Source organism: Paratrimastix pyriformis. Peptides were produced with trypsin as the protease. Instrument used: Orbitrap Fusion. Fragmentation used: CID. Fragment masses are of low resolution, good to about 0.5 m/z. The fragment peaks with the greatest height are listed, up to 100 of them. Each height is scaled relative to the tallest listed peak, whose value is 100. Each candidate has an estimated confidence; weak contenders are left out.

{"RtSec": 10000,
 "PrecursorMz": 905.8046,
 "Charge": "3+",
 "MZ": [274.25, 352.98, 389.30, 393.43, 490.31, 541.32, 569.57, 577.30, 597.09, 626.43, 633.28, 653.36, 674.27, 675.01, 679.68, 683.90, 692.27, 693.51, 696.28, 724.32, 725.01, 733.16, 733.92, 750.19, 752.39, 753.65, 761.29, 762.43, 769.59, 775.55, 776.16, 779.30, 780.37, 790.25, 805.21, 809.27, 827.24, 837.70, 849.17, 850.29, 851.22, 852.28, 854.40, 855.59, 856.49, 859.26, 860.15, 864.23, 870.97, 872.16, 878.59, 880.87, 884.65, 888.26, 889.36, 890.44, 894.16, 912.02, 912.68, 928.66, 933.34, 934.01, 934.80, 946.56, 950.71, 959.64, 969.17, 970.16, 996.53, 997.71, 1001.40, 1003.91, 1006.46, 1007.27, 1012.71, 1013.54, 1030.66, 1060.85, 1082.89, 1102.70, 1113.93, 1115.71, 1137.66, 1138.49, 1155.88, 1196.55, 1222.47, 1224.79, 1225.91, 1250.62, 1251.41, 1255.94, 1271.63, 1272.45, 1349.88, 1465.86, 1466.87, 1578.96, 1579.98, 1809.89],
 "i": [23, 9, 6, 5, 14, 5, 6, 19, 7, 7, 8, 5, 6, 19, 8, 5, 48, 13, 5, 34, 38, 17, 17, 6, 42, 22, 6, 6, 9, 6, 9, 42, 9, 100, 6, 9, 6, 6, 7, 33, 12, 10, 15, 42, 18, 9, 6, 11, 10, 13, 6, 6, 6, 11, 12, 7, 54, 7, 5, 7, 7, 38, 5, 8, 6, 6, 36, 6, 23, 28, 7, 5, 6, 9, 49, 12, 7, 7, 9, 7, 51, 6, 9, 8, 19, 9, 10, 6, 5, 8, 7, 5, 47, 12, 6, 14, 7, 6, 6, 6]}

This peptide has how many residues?
23 residues long.

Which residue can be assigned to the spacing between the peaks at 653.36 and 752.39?
Taking the difference yields 99.03, in agreement with valine (V), residue mass 99.07.

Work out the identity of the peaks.
274.25: y2 | 389.30: y3 | 490.31: y4 | 577.30: y5 | 653.36: b3 | 674.27: y6-H2O | 692.27: y6 | 724.32: b11-H2O^2+ | 733.16: b11^2+ | 752.39: b4 | 761.29: y7-H2O | 779.30: y7 | 780.37: y7 13C | 790.25: b12^2+ | 850.29: y8 | 851.22: y8 13C | 855.59: b13^2+ | 889.36: y9-H2O | 890.44: y9-H2O 13C | 934.01: y18^2+ or b15^2+ | 969.17: b16^2+ | 996.53: b6 | 1006.46: y10 | 1012.71: b17^2+ | 1113.93: b19^2+ | 1250.62: y12 | 1271.63: b22^2+ | 1465.86: b11 | 1466.87: b11 13C | 1578.96: b12 | 1579.98: b12 13C

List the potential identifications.
* [+229.1629]-YIFVPFPEGSVIMVGASDSTDVR 99%

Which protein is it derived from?
Uncharacterized protein (PAPYR_7645, A0ABQ8UCI9), residues 256 to 278.

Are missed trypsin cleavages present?
Zero missed sites.